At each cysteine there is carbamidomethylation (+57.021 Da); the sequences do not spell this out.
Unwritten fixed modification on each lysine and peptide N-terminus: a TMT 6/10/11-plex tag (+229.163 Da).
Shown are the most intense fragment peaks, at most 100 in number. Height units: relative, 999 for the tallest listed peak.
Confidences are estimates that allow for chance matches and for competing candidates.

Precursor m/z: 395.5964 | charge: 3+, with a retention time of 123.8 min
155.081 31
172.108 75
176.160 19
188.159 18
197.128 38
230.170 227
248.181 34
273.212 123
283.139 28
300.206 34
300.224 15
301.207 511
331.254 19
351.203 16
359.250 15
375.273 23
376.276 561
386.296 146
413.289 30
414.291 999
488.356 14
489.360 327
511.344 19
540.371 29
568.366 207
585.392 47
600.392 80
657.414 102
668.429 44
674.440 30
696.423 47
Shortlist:
1. ALPGQLK (prob. 0.90)
PTMs: only the fixed ones | Monoisotopic mass: 1183.7694 Da | Precursor mass error: -1.7 ppm | Order taken from the database: none
Marked peaks:
int. PG: 155.08
tag ion: 230.17
a1: 273.21
int. PGQ: 283.14
b1: 301.21
y1-NH3: 359.25
y1: 376.28
a2: 386.30
b2: 414.29
y2: 489.36
b3: 511.34
a4: 540.37
b4: 568.37
y3-NH3: 600.39
y4-NH3: 657.41
a5: 668.43
y4: 674.44
b5: 696.42

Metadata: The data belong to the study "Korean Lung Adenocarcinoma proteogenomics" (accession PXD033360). Sample: Homo sapiens. Recorded for this sample: material: lung tissue; clinical group: never-smoker lung adenocarcinoma without EGFR or ALK alteration; extract: tryptic peptides, high-pH reversed-phase fraction, global proteome; fraction: 19. Proteolysis: trypsin. The instrument was Q Exactive, and the fragmentation method was HCD.